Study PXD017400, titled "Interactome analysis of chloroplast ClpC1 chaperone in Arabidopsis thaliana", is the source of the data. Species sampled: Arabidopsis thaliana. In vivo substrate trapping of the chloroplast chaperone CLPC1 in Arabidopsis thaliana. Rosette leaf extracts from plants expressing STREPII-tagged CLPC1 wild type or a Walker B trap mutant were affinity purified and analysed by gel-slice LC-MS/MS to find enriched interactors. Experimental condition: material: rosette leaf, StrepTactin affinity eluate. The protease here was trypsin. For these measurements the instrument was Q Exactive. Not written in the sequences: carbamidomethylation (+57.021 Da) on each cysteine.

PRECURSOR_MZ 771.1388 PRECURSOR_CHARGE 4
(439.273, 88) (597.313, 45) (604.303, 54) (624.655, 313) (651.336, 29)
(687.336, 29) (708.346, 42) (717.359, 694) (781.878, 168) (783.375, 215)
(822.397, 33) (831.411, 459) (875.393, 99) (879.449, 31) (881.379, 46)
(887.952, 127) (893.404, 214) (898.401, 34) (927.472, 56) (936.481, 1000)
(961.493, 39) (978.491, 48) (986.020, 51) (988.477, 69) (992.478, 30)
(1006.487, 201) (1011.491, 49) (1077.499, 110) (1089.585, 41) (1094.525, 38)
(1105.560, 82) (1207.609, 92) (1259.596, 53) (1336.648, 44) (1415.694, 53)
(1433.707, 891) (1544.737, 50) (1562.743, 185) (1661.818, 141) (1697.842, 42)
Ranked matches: unidentified
Measured neutral mass: 3080.526 Da